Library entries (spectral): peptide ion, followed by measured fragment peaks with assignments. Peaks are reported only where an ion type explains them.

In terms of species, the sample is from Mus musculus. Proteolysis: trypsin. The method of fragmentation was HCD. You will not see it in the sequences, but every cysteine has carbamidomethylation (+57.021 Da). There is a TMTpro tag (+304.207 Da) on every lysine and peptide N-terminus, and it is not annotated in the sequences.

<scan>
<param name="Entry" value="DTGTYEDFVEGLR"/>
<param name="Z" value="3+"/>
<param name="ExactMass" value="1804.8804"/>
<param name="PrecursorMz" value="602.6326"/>
<mz_values>120.080 136.075 175.119 235.107 263.102 345.224 420.240 474.266 573.333 578.309 651.362 661.346 679.357 720.402 814.425 835.428 842.421 946.458 964.471 1086.487</mz_values>
<intensity_values>31 100 23 15 13 53 24 58 53 26 18 49 70 49 14 58 22 15 41 19</intensity_values>
<ann>"immonium F" "immonium Y" "y1" "int DF-CO" "int DF" "y3" "b1" "y4" "y5" "b3" "a4" "b4-H2O" "b4" "y6" "a5" "y7" "b5" "y8-H2O" "y8" "b7"</ann>
</scan>
Match confidence: very strong, 99%

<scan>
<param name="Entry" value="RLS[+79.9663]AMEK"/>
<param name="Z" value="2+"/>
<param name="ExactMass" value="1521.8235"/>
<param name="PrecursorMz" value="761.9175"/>
<mz_values>305.214 451.319 461.314 546.403 643.420 712.929 714.458 782.438 964.546 974.538</mz_values>
<intensity_values>5 6 6 2 8 100 2 4 3 6</intensity_values>
<ann>"cleaved tag" "y1" "b1" "a2" "b3-H3PO4" "parent-H3PO4(2+)" "b4-H3PO4" "y4" "y6-H3PO4" "b6-H3PO4"</ann>
</scan>
Match confidence: very strong, 99%